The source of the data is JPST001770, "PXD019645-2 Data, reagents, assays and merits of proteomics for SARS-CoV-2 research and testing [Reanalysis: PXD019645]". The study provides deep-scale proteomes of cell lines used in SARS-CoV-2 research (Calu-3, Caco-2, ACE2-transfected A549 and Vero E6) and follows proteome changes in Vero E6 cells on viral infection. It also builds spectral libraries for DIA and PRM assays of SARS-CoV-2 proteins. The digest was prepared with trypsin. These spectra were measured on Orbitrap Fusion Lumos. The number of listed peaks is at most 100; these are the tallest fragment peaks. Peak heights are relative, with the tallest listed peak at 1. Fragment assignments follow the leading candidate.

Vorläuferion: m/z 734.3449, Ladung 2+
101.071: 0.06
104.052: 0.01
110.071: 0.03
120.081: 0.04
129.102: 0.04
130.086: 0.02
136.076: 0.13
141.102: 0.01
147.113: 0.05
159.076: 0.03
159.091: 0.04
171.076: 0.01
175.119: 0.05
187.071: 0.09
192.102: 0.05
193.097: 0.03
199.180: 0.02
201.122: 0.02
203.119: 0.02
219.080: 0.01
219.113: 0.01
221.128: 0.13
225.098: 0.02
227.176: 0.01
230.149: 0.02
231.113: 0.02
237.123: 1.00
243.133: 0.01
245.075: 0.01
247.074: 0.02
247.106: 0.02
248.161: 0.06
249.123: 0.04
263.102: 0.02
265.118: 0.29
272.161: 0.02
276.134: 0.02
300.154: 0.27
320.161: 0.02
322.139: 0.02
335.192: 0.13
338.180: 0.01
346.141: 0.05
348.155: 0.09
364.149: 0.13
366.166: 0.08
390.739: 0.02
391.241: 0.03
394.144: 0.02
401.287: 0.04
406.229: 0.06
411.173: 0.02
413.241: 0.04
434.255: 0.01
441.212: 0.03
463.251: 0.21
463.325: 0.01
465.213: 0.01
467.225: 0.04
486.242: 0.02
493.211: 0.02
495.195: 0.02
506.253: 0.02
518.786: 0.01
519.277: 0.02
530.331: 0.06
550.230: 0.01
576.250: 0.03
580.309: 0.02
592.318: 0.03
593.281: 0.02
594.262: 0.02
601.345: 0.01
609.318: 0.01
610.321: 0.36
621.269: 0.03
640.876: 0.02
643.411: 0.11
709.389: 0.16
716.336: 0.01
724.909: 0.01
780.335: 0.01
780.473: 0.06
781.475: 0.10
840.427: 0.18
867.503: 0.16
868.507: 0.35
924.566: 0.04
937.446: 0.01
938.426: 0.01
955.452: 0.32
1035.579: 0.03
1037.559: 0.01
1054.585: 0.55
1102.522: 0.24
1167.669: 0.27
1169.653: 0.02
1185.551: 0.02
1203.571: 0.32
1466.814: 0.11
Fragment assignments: 147.11 is y1; 248.16 is y2; 335.19 is y3; 406.23 is y4; 463.25 is y5; 610.32 is y6; 709.39 is y7; 840.43 is y8; 955.45 is y9; 1102.52 is y10; 1203.57 is y11; 265.12 is b2; 366.17 is b3; 129.10 is y1-H2O; 130.09 is y1-NH3; 230.15 is y2-H2O; 937.45 is y9-H2O; 938.43 is y9-NH3; 1185.55 is y11-H2O; 593.28 is y11-H2O²⁺; 247.11 is b2-H2O; 348.16 is b3-H2O; 237.12 is a2; 159.08 is int. AS; 219.08 is int. DM-CO; 221.13 is int. TF-CO; 231.11 is int. TF-H2O; 247.07 is int. DM; 249.12 is int. TF; 263.10 is int. FD; 276.13 is int. FGA; 346.14 is int. DMV; 364.15 is int. TFD; 394.14 is int. FDM; 493.21 is int. FDMV; 104.05 is immonium M; 120.08 is immonium F; 136.08 is immonium Y
Ranked matches:
- TYTFDMVFGASTK (0.99)
Mods: none; Mass error: +0.1 ppm; Observed mass: 1466.675 Da; Stretches of unproven order: T1-Y2
Further peaks fit a co-eluting peptide: GEILWSHLELLR, 2+, precursor 733.41. Ions: 175.12 is y1; 187.07 is b2; 300.15 is b3; 401.29 is y3; 413.24 is b4; 530.33 is y4; 643.41 is y5; 780.47 is y6; 867.50 is y7